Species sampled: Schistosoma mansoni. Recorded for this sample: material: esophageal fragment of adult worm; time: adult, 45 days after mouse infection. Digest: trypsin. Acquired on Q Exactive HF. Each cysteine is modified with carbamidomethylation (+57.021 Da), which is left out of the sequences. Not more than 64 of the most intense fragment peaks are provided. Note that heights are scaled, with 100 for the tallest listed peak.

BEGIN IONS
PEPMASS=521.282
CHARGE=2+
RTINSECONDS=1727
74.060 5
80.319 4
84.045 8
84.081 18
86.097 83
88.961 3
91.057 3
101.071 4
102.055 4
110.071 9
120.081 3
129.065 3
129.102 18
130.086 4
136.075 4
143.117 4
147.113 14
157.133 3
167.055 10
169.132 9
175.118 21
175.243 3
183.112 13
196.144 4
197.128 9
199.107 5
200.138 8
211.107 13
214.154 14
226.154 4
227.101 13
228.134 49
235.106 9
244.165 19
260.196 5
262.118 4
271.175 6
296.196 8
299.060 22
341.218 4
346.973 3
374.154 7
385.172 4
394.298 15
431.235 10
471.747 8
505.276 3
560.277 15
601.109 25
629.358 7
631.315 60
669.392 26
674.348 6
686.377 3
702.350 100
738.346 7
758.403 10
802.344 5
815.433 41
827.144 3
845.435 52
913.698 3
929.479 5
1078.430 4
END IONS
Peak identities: 147.113 is y1 +K, 244.165 is y2 +P, 629.358 is y6, 758.403 is y7 +E, 845.435 is y8 +S, 471.747 is y9++ +P, 197.128 is b2 +VP, 129.102 is y1-H2O, 130.086 is y1-NH3, 226.154 is y2-H2O, 169.132 is a2, 84.045 is imm E-H2O, 84.081 is imm K-NH3, 86.097 is imm L/I, 102.055 is imm E
Peptide call: VPSESANLPK (very high)
Mods: none
Intensity explained: 30%
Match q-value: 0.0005
Protein: Putative homer (A0A3Q0KDV8)
Position in protein: 130-139
Probable co-eluting peptide: LNIAAEQQR, 2+, precursor 521.79. Ions: 175.118 is y1, 228.134 is b2, 341.218 is b3, 431.235 is y3, 560.277 is y4, 631.315 is y5, 702.350 is y6, 815.433 is y7, 929.479 is y8